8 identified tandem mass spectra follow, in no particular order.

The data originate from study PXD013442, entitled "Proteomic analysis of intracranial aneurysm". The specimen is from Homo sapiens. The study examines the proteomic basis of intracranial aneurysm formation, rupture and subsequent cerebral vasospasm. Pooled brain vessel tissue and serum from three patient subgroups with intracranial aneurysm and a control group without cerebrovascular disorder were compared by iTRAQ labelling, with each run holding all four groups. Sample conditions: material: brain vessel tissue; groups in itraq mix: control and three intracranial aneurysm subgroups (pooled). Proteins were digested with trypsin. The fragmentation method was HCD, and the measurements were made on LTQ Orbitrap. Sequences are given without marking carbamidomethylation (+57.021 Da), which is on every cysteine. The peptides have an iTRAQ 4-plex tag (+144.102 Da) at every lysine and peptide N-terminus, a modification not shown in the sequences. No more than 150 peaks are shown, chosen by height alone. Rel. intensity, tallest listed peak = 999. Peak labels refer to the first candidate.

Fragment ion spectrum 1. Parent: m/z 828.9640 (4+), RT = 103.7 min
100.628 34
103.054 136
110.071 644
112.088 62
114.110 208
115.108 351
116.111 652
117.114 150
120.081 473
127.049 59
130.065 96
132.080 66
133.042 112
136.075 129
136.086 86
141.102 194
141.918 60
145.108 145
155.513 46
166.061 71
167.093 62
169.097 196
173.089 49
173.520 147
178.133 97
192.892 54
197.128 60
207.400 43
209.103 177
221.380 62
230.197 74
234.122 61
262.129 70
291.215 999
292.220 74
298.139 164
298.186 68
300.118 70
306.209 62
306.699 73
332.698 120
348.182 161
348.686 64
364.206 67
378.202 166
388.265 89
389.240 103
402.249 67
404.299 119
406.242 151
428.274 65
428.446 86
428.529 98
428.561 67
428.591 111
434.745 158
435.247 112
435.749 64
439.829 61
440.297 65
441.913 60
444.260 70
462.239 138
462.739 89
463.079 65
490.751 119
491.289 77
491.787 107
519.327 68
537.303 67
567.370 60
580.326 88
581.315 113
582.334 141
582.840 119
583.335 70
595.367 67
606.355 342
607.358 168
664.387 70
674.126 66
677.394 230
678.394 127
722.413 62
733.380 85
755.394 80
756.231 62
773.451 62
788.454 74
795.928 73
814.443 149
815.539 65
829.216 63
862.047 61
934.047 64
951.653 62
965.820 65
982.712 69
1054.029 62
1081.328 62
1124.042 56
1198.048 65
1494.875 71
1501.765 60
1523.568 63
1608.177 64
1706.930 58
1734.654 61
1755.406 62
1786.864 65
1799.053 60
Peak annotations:
| m/z | ion |
|---|---|
| 291.215 | y1 |
| 406.242 | y2 |
| 519.327 | y3 |
| 606.355 | y4 |
| 677.394 | y5 |
| 814.443 | y6 |
| 595.367 | b4 |
| 298.186 | b4++ |
| 755.394 | b5 |
| 378.202 | b5++ |
| 434.745 | b6++ |
| 491.289 | b7++ |
| 440.297 | b3-H2O |
| 582.334 | b9-H2O++ |
| 230.197 | a1 |
| 567.370 | a4 |
| 298.139 | int(PAE) |
| 110.071 | immonium H |
| 120.081 | immonium F |
| 133.042 | immonium C(cam) |
| 145.108 | cleaved tag |
| 114.110 | reporter ion |
| 115.108 | reporter ion |
| 116.111 | reporter ion |
| 117.114 | reporter ion |
| 292.220 | y1 iso1 |
| 435.247 | b6++ iso1 |
| 435.749 | b6++ iso2 |
| 582.840 | b9-H2O++ iso1 |
| 607.358 | y4 iso1 |
| 678.394 | y5 iso1 |
Proposed peptide: LLSHCLLVTLAAHLPAEFTPAVHASLDK [90%]
Error: -1.2 ppm
Matched intensity: 50%
From protein: Hemoglobin subunit alpha (HBA1, P69905)

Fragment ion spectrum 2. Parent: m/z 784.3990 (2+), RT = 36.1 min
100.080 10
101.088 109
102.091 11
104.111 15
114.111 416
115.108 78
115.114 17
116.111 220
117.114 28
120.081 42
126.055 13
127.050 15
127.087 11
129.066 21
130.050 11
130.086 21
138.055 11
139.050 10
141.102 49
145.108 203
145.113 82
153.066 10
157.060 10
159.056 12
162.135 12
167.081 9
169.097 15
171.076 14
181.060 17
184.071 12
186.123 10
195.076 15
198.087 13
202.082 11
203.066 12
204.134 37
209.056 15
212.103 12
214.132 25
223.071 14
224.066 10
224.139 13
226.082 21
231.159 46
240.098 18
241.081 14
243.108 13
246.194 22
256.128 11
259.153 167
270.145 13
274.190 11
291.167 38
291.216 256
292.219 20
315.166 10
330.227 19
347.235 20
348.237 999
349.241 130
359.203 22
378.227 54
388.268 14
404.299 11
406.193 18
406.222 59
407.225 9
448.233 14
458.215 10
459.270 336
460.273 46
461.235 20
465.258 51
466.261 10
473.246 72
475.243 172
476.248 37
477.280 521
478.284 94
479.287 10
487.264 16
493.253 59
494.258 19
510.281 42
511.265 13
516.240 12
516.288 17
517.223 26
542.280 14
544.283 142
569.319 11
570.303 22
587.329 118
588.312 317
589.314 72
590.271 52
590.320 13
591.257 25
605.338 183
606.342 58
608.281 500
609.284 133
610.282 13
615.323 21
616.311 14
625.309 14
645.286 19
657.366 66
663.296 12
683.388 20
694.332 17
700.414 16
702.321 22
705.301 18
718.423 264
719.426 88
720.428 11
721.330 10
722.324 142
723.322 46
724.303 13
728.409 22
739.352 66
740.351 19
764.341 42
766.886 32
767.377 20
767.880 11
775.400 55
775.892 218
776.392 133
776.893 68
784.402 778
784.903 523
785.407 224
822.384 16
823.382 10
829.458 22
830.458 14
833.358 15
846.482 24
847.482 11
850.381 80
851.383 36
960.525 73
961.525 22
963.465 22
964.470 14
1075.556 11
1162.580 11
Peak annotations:
| m/z | ion |
|---|---|
| 291.216 | y1 |
| 348.237 | y2 |
| 477.280 | y3 |
| 605.338 | y4 |
| 718.423 | y5 |
| 846.482 | y6 |
| 960.525 | y7 |
| 1075.556 | y8 |
| 1162.580 | y9 |
| 259.153 | b1 |
| 406.222 | b2 |
| 493.253 | b3 |
| 608.281 | b4 |
| 722.324 | b5 |
| 850.381 | b6 |
| 963.465 | b7 |
| 274.190 | y1-NH3 |
| 330.227 | y2-H2O |
| 459.270 | y3-H2O |
| 587.329 | y4-H2O |
| 588.312 | y4-NH3 |
| 700.414 | y5-H2O |
| 829.458 | y6-NH3 |
| 475.243 | b3-H2O |
| 590.271 | b4-H2O |
| 591.257 | b4-NH3 |
| 705.301 | b5-NH3 |
| 833.358 | b6-NH3 |
| 231.159 | a1 |
| 378.227 | a2 |
| 465.258 | a3 |
| 694.332 | a5 |
| 822.384 | a6 |
| 775.400 | precursor-H2O++ |
| 775.892 | precursor-NH3++ |
| 784.402 | precursor++ |
| 203.066 | int(SD) |
| 243.108 | int(NQ) |
| 120.081 | immonium F |
| 145.108 | cleaved tag |
| 114.111 | reporter ion |
| 115.108 | reporter ion |
| 115.114 | reporter ion |
| 116.111 | reporter ion |
| 117.114 | reporter ion |
| 292.219 | y1 iso1 |
| 349.241 | y2 iso1 |
| 407.225 | b2 iso1 |
| 460.273 | y3-H2O iso1 |
| 466.261 | a3 iso1 |
| 476.248 | b3-H2O iso1 |
| 478.284 | y3 iso1 |
| 479.287 | y3 iso2 |
| 494.258 | b3 iso1 |
| 589.314 | y4-NH3 iso1 |
| 590.320 | y4-NH3 iso2 |
| 606.342 | y4 iso1 |
| 609.284 | b4 iso1 |
| 610.282 | b4 iso2 |
| 719.426 | y5 iso1 |
| 720.428 | y5 iso2 |
| 723.322 | b5 iso1 |
| 776.392 | precursor-NH3++ iso1 |
| 776.893 | precursor-NH3++ iso2 |
| 784.903 | precursor++ iso1 |
| 785.407 | precursor++ iso2 |
| 823.382 | a6 iso1 |
| 830.458 | y6-NH3 iso1 |
| 847.482 | y6 iso1 |
| 851.383 | b6 iso1 |
| 961.525 | y7 iso1 |
| 964.470 | b7 iso1 |
Proposed peptide: NFSDNQLQEGK [99%]
Error: -3.0 ppm
Matched intensity: 83%
From protein: Transgelin-2 (TAGLN2, P37802)

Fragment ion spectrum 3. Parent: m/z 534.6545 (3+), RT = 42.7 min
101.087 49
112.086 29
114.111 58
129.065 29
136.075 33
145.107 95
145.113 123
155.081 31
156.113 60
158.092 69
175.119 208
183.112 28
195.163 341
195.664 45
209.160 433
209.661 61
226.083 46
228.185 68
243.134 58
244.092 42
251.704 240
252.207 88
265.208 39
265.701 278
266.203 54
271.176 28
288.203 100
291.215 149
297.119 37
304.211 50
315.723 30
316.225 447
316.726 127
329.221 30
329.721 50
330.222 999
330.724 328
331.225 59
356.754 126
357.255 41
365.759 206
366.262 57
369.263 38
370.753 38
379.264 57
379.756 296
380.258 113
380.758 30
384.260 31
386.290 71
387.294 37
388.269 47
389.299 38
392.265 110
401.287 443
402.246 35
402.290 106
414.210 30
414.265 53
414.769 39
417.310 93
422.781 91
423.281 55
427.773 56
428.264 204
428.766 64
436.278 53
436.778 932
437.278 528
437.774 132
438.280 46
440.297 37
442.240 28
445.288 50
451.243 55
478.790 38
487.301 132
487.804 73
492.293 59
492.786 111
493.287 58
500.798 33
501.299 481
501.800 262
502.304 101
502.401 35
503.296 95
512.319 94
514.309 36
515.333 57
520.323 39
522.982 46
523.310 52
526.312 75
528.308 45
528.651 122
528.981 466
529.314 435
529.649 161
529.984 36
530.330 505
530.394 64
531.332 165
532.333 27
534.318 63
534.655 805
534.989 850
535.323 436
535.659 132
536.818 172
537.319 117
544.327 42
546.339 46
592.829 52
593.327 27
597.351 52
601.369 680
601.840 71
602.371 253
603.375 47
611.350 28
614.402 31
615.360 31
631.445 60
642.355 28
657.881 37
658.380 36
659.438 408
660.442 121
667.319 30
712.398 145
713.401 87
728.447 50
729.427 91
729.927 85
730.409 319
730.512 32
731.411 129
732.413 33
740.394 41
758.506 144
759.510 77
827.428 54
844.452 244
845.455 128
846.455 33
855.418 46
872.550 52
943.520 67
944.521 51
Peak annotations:
| m/z | ion |
|---|---|
| 175.119 | y1 |
| 288.203 | y2 |
| 401.287 | y3 |
| 530.330 | y4 |
| 601.369 | y5 |
| 730.409 | y6 |
| 844.452 | y7 |
| 943.520 | y8 |
| 417.310 | b1 |
| 209.160 | b1++ |
| 530.394 | b2 |
| 265.701 | b2++ |
| 659.438 | b3 |
| 330.222 | b3++ |
| 758.506 | b4 |
| 379.756 | b4++ |
| 872.550 | b5 |
| 436.778 | b5++ |
| 501.299 | b6++ |
| 536.818 | b7++ |
| 657.881 | b9++ |
| 158.092 | y1-NH3 |
| 271.176 | y2-NH3 |
| 384.260 | y3-NH3 |
| 512.319 | y4-H2O |
| 712.398 | y6-H2O |
| 827.428 | y7-NH3 |
| 414.210 | y7-NH3++ |
| 370.753 | b4-H2O++ |
| 427.773 | b5-H2O++ |
| 428.264 | b5-NH3++ |
| 492.293 | b6-H2O++ |
| 492.786 | b6-NH3++ |
| 528.308 | b7-NH3++ |
| 592.829 | b8-NH3++ |
| 502.401 | a2 |
| 631.445 | a3 |
| 730.512 | a4 |
| 528.651 | precursor-H2O+++ |
| 528.981 | precursor-NH3+++ |
| 534.655 | precursor+++ |
| 226.083 | int(NE-H2O) |
| 243.134 | int(LE) |
| 244.092 | int(NE) |
| 112.086 | immonium R-NH3 |
| 114.111 | reporter ion |
| 209.661 | b1++ iso1 |
| 266.203 | b2++ iso1 |
| 330.724 | b3++ iso1 |
| 331.225 | b3++ iso2 |
| 380.258 | b4++ iso1 |
| 380.758 | b4++ iso2 |
| 402.290 | y3 iso1 |
| 428.766 | b5-NH3++ iso1 |
| 437.278 | b5++ iso1 |
| 493.287 | b6-NH3++ iso1 |
| 501.800 | b6++ iso1 |
| 502.304 | b6++ iso2 |
| 529.314 | precursor-NH3+++ iso1 |
| 529.649 | precursor-NH3+++ iso2 |
| 529.984 | precursor-NH3+++ iso3 |
| 531.332 | y4 iso1 |
| 532.333 | y4 iso2 |
| 534.989 | precursor+++ iso1 |
| 535.323 | precursor+++ iso2 |
| 535.659 | precursor+++ iso3 |
| 537.319 | b7++ iso1 |
| 593.327 | b8-NH3++ iso1 |
| 602.371 | y5 iso1 |
| 603.375 | y5 iso2 |
| 658.380 | b9++ iso1 |
| 660.442 | b3 iso1 |
| 713.401 | y6-H2O iso1 |
| 731.411 | y6 iso1 |
| 732.413 | y6 iso2 |
| 759.510 | b4 iso1 |
| 845.455 | y7 iso1 |
| 846.455 | y7 iso2 |
| 944.521 | y8 iso1 |
Proposed peptide: KLEVNEAELLR [99%]
Error: +1.5 ppm
Matched intensity: 74%
From protein: Caveolae-associated protein 1 (CAVIN1, Q6NZI2)

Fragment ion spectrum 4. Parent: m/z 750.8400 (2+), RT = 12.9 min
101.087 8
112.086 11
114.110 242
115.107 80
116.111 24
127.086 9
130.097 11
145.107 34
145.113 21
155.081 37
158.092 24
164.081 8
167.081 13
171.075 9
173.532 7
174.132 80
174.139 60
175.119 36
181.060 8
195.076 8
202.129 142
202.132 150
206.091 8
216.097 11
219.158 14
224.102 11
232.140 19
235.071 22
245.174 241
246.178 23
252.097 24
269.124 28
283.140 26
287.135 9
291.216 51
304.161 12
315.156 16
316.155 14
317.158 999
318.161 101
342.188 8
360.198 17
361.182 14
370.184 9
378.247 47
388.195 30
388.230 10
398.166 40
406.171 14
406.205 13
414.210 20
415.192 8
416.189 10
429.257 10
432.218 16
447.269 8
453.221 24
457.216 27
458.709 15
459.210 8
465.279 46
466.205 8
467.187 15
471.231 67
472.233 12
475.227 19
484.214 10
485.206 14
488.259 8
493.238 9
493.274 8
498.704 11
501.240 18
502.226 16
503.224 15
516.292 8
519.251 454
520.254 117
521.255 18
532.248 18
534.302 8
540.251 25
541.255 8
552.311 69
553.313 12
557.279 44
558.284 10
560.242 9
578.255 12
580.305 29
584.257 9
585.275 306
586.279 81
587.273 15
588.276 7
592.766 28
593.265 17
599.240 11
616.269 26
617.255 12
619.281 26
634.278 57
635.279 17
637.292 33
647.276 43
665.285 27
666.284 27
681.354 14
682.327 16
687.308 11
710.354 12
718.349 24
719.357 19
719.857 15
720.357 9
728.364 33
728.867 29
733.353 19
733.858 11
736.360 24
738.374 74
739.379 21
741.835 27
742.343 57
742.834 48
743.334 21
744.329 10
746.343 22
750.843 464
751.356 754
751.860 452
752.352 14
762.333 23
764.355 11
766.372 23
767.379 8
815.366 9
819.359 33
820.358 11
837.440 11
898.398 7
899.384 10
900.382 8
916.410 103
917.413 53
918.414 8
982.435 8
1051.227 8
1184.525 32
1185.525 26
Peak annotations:
| m/z | ion |
|---|---|
| 175.119 | y1 |
| 304.161 | y2 |
| 432.218 | y3 |
| 519.251 | y4 |
| 634.278 | y5 |
| 762.333 | y6 |
| 819.359 | y7 |
| 916.410 | y8 |
| 458.709 | y8++ |
| 1184.525 | y11 |
| 592.766 | y11++ |
| 202.132 | b1 |
| 317.158 | b2 |
| 414.210 | b3 |
| 471.231 | b4 |
| 585.275 | b5 |
| 682.327 | b6 |
| 982.435 | b9 |
| 158.092 | y1-NH3 |
| 287.135 | y2-NH3 |
| 415.192 | y3-NH3 |
| 501.240 | y4-H2O |
| 502.226 | y4-NH3 |
| 616.269 | y5-H2O |
| 617.255 | y5-NH3 |
| 898.398 | y8-H2O |
| 899.384 | y8-NH3 |
| 584.257 | y11-NH3++ |
| 453.221 | b4-H2O |
| 557.279 | a5 |
| 741.835 | precursor-H2O++ |
| 750.843 | precursor++ |
| 127.086 | int(PG-CO) |
| 155.081 | int(PG) |
| 216.097 | int(SQ) |
| 269.124 | int(PGN) |
| 283.140 | int(PGQ) |
| 398.166 | int(PGQD) |
| 112.086 | immonium R-NH3 |
| 114.110 | reporter ion |
| 115.107 | reporter ion |
| 116.111 | reporter ion |
| 318.161 | b2 iso1 |
| 459.210 | y8++ iso1 |
| 472.233 | b4 iso1 |
| 520.254 | y4 iso1 |
| 521.255 | y4 iso2 |
| 558.284 | a5 iso1 |
| 586.279 | b5 iso1 |
| 593.265 | y11++ iso1 |
| 635.279 | y5 iso1 |
| 820.358 | y7 iso1 |
| 900.382 | y8-NH3 iso1 |
| 917.413 | y8 iso1 |
| 918.414 | y8 iso2 |
| 1185.525 | y11 iso1 |
Proposed peptide: GDPGNPGQDSQER [99%]
Error: -4.5 ppm
Matched intensity: 55%
From protein: Collagen alpha-3(VI) chain (COL6A3, P12111)

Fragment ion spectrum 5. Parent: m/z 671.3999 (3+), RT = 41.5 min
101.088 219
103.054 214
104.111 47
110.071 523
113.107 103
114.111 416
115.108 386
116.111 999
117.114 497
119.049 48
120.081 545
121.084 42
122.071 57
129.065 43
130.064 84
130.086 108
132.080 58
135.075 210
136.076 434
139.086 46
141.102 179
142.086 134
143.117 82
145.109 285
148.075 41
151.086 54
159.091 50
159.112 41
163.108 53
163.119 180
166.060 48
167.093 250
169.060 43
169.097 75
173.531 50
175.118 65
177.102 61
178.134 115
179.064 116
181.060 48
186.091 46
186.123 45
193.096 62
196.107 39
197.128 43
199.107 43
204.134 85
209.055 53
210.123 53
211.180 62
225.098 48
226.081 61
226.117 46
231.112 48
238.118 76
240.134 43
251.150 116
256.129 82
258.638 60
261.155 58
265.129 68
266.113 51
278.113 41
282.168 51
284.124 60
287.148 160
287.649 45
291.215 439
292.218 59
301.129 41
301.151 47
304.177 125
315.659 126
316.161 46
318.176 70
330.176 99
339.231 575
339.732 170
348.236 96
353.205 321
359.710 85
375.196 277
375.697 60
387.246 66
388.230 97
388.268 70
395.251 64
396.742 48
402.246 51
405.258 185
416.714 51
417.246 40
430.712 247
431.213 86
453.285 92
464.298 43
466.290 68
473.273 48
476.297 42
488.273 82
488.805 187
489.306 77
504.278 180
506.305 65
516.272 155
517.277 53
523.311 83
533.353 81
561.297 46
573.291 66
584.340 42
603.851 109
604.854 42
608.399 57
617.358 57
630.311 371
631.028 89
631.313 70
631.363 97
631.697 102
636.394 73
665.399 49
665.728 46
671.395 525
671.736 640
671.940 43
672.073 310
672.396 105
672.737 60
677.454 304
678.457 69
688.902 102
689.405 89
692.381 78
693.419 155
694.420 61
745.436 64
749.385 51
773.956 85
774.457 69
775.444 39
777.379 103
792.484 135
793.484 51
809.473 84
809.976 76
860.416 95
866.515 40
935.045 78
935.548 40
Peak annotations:
| m/z | ion |
|---|---|
| 291.215 | y1 |
| 405.258 | y2 |
| 677.454 | y3 |
| 339.231 | y3++ |
| 792.484 | y4 |
| 396.742 | y4++ |
| 453.285 | y5++ |
| 488.805 | y6++ |
| 603.851 | y8++ |
| 688.902 | y10++ |
| 773.956 | y12++ |
| 809.473 | y13++ |
| 282.168 | b1 |
| 395.251 | b2 |
| 466.290 | b3 |
| 523.311 | b4 |
| 636.394 | b5 |
| 693.419 | b6 |
| 387.246 | y2-H2O |
| 388.230 | y2-NH3 |
| 608.399 | a5 |
| 665.399 | precursor-H2O+++ |
| 671.395 | precursor+++ |
| 110.071 | immonium H |
| 145.109 | cleaved tag |
| 114.111 | reporter ion |
| 115.108 | reporter ion |
| 116.111 | reporter ion |
| 117.114 | reporter ion |
| 292.218 | y1 iso1 |
| 339.732 | y3++ iso1 |
| 489.306 | y6++ iso1 |
| 665.728 | precursor-H2O+++ iso1 |
| 678.457 | y3 iso1 |
| 689.405 | y10++ iso1 |
| 694.420 | b6 iso1 |
| 774.457 | y12++ iso1 |
| 793.484 | y4 iso1 |
| 809.976 | y13++ iso1 |
Proposed peptide: HLAGLGLTEAIDKNK [99%]
Error: -0.6 ppm
Matched intensity: 41%
From protein: Serpin H1 (SERPINH1, P50454)

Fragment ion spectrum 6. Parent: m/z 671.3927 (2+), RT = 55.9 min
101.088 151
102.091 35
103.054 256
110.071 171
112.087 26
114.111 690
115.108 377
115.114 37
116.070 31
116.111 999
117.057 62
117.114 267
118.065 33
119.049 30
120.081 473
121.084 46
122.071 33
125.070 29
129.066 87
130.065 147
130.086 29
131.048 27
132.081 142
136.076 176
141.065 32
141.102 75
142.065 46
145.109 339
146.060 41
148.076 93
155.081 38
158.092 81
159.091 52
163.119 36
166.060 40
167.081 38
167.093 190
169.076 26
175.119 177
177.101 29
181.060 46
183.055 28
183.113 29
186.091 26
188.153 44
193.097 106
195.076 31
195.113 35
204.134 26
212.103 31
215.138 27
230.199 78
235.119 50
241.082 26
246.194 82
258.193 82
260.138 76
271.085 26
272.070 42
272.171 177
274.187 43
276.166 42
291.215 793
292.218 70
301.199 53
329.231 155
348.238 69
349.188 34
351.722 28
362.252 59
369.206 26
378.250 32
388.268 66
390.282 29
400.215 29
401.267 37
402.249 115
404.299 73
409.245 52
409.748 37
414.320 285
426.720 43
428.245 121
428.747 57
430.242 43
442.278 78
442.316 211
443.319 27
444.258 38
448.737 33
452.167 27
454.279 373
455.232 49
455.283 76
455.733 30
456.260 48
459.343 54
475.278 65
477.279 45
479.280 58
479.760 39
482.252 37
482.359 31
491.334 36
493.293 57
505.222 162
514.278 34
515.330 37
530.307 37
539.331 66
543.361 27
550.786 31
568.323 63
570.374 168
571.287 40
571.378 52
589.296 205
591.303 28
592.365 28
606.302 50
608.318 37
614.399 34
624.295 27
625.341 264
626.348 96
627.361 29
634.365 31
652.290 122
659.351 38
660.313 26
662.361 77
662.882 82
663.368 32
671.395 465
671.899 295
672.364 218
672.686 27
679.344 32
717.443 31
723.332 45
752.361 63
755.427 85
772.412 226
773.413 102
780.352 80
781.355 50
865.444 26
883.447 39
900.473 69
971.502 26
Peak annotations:
| m/z | ion |
|---|---|
| 291.215 | y1 |
| 454.279 | y2 |
| 568.323 | y3 |
| 625.341 | y4 |
| 772.412 | y5 |
| 900.473 | y6 |
| 258.193 | b1 |
| 329.231 | b2 |
| 442.316 | b3 |
| 570.374 | b4 |
| 717.443 | b5 |
| 274.187 | y1-NH3 |
| 608.318 | y4-NH3 |
| 883.447 | y6-NH3 |
| 230.199 | a1 |
| 414.320 | a3 |
| 662.882 | precursor-NH3++ |
| 671.395 | precursor++ |
| 120.081 | immonium F |
| 136.076 | immonium Y |
| 145.109 | cleaved tag |
| 114.111 | reporter ion |
| 115.108 | reporter ion |
| 115.114 | reporter ion |
| 116.111 | reporter ion |
| 117.114 | reporter ion |
| 121.084 | immonium F iso1 |
| 292.218 | y1 iso1 |
| 443.319 | b3 iso1 |
| 455.283 | y2 iso1 |
| 571.378 | b4 iso1 |
| 626.348 | y4 iso1 |
| 671.899 | precursor++ iso1 |
| 773.413 | y5 iso1 |
Proposed peptide: LAIQFGNYK [99%]
Error: +0.9 ppm
Matched intensity: 53%
From protein: Biglycan (BGN, P21810)

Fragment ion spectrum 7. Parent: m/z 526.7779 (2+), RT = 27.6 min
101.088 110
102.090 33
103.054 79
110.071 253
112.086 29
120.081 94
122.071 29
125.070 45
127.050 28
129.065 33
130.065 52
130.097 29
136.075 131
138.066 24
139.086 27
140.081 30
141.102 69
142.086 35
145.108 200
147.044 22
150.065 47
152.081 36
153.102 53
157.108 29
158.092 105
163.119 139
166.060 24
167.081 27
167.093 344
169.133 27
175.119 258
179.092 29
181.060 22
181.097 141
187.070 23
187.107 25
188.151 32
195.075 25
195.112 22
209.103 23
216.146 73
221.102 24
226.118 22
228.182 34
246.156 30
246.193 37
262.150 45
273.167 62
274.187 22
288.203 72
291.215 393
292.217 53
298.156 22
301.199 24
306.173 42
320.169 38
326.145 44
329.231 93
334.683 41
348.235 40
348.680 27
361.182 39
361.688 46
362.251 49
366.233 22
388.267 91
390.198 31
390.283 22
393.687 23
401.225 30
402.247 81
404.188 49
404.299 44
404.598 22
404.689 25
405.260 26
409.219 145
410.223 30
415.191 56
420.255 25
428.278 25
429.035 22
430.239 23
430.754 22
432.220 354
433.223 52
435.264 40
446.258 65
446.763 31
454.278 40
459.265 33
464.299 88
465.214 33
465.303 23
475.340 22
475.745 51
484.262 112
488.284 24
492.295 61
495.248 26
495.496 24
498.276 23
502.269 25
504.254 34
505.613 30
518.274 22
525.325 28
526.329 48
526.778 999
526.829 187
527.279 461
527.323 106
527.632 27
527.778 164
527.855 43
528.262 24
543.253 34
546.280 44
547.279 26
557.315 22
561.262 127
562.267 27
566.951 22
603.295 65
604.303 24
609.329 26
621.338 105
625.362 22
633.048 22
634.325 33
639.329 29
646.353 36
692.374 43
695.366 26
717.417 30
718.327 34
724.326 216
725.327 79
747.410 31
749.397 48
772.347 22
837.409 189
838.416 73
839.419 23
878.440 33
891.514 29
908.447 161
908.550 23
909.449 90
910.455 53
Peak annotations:
| m/z | ion |
|---|---|
| 175.119 | y1 |
| 361.182 | y3 |
| 432.220 | y4 |
| 561.262 | y5 |
| 724.326 | y6 |
| 837.409 | y7 |
| 216.146 | b1 |
| 329.231 | b2 |
| 492.295 | b3 |
| 621.338 | b4 |
| 692.374 | b5 |
| 749.397 | b6 |
| 878.440 | b7 |
| 157.108 | y1-H2O |
| 158.092 | y1-NH3 |
| 415.191 | y4-NH3 |
| 543.253 | y5-H2O |
| 188.151 | a1 |
| 464.299 | a3 |
| 526.778 | precursor++ |
| 112.086 | immonium R-NH3 |
| 136.075 | immonium Y |
| 145.108 | cleaved tag |
| 433.223 | y4 iso1 |
| 465.303 | a3 iso1 |
| 527.279 | precursor++ iso1 |
| 527.778 | precursor++ iso2 |
| 562.267 | y5 iso1 |
| 725.327 | y6 iso1 |
| 838.416 | y7 iso1 |
| 839.419 | y7 iso2 |
Proposed peptide: ALYEAGER [99%]
Error: -0.7 ppm
Matched intensity: 42%
From protein: Annexin A1 (ANXA1, P04083)

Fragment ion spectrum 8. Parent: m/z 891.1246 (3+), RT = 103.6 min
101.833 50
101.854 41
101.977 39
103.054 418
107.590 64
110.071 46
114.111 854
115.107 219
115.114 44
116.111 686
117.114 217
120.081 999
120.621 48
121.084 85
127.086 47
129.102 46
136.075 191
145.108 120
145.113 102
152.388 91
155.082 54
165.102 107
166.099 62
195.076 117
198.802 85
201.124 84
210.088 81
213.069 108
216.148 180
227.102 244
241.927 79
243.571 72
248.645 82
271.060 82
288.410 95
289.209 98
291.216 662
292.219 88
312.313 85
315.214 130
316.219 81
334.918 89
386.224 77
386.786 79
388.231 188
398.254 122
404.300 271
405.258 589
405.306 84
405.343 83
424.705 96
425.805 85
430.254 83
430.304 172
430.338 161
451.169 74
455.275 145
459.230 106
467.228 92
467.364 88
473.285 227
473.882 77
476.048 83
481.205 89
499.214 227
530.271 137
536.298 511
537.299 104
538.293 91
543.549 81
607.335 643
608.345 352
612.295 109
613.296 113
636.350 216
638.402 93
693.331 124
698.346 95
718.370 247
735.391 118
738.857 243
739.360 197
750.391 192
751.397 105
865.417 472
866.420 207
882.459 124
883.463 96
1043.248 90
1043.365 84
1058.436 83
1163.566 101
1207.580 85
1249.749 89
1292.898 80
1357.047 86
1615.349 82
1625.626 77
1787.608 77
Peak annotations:
| m/z | ion |
|---|---|
| 291.216 | y1 |
| 405.258 | y2 |
| 536.298 | y3 |
| 607.335 | y4 |
| 735.391 | y5 |
| 882.459 | y6 |
| 216.148 | b1 |
| 315.214 | b2 |
| 473.285 | b4 |
| 636.350 | b5 |
| 750.391 | b6 |
| 865.417 | b7 |
| 388.231 | y2-NH3 |
| 718.370 | y5-NH3 |
| 398.254 | b3-H2O |
| 455.275 | b4-H2O |
| 201.124 | int(VT) |
| 227.102 | int(PE) |
| 499.214 | int(PETGN) |
| 612.295 | int(PETGNI) |
| 120.081 | immonium F |
| 136.075 | immonium Y |
| 145.108 | cleaved tag |
| 114.111 | reporter ion |
| 115.107 | reporter ion |
| 115.114 | reporter ion |
| 116.111 | reporter ion |
| 117.114 | reporter ion |
| 121.084 | immonium F iso1 |
| 292.219 | y1 iso1 |
| 537.299 | y3 iso1 |
| 751.397 | b6 iso1 |
| 866.420 | b7 iso1 |
| 883.463 | y6 iso1 |
Proposed peptide: AVTGYNDPETGNIISLFQAMNK [99%]
Error: -1.8 ppm
Matched intensity: 59%
From protein: Desmoplakin (DSP, P15924)